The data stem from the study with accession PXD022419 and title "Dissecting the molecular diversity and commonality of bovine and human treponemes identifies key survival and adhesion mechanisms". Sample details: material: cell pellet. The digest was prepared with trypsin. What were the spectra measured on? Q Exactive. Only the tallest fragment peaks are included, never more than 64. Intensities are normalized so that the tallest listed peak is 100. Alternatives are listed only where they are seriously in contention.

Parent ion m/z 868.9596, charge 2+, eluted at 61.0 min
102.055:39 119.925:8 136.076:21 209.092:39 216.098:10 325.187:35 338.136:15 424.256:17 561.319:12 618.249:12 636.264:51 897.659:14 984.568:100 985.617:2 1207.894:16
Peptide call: (-17.03)-QPESQTVPINVTAEIK, 0.90
Molecular formula: C76H125N19O27
Theoretical neutral mass: 1735.8992 Da
Matched intensity: 81%
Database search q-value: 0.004
Protein: Ig-like domain-containing protein (HMPREF9195_00510, A0AA87TFS6)
Position in protein: 723-738
Fragment matches:
102.055,immonium E
209.092,b2
216.098,int SQ
325.187,int PIN
338.136,b3
424.256,int VPIN
561.319,y5
636.264,b6-H2O
984.568,y9